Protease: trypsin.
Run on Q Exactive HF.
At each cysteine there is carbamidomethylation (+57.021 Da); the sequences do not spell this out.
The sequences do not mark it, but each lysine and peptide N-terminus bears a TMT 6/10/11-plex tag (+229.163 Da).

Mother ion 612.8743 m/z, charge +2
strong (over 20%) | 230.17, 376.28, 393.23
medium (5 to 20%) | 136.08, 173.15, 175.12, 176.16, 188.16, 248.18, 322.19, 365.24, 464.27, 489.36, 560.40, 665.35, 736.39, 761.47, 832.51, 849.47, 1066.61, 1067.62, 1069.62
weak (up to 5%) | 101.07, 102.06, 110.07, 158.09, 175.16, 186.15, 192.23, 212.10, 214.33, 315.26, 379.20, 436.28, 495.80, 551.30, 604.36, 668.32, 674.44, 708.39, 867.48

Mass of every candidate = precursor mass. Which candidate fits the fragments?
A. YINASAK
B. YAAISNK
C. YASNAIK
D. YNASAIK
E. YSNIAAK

Candidate C: YASNAIK.

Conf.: secure
Assigned peaks:
136.08: immonium Y
230.17: intact tag
365.24: a1
376.28: y1
393.23: b1
436.28: a2
464.27: b2
489.36: y2
551.30: b3
560.40: y3
604.36: parent-17^2
665.35: b4
674.44: y4
708.39: a5
736.39: b5
761.47: y5
832.51: y6
849.47: b6